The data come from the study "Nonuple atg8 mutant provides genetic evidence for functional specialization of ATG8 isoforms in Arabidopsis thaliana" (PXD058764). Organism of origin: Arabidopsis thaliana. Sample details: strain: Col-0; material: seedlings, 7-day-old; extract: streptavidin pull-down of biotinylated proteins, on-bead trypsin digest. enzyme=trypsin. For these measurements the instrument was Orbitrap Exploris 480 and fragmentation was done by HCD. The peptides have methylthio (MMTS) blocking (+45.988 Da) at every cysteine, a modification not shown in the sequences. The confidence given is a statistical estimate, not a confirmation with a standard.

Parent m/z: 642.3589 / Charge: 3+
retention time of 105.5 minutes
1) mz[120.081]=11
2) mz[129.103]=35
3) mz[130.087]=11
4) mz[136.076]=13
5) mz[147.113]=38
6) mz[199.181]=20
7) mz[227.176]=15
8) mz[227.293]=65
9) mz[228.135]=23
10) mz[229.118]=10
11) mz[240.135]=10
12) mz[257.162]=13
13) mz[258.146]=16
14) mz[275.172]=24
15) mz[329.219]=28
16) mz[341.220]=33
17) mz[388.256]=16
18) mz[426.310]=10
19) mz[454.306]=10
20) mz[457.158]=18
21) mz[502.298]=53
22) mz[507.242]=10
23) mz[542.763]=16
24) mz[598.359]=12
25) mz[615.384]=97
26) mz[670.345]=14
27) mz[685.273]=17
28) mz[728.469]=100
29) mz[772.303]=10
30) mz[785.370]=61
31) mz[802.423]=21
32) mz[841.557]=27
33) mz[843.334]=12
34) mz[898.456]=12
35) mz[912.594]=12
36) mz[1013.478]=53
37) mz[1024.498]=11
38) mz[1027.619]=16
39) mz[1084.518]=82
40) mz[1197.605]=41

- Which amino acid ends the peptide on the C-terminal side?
  It is lysine (K).

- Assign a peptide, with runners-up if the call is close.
  KLSPEDDIDAILLNIQK
Match probability: 0.99

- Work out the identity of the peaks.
  y6+ at 728.469; y5+ at 615.384; b10+ at 1084.518; b7+ at 785.370; y4+ at 502.298; b9+ at 1013.478; b11+ at 1197.605; y1+ at 147.113; y1-H2O+ at 129.103; internal LLN at 341.220; b3+ at 329.219; y7+ at 841.557; y2+ at 275.172; internal LN at 228.135; internal IL-CO at 199.181; internal PEDD at 457.158; internal PEDDID at 685.273; b10++ at 542.763; y9+ at 1027.619; y2-NH3+ at 258.146; y3+ at 388.256; internal IL at 227.176; b6+ at 670.345; y2-H2O+ at 257.162; y8+ at 912.594; y5-NH3+ at 598.359; b8+ at 898.456; y1-NH3+ at 130.087; internal DI at 229.118; b9++ at 507.242; internal ILLN at 454.306

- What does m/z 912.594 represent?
  m/z 912.594: y8+, the last 8 residues (AILLNIQK), charge 1+.

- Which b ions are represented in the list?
  b3, b6, b7, b8, b9, b10 and b11.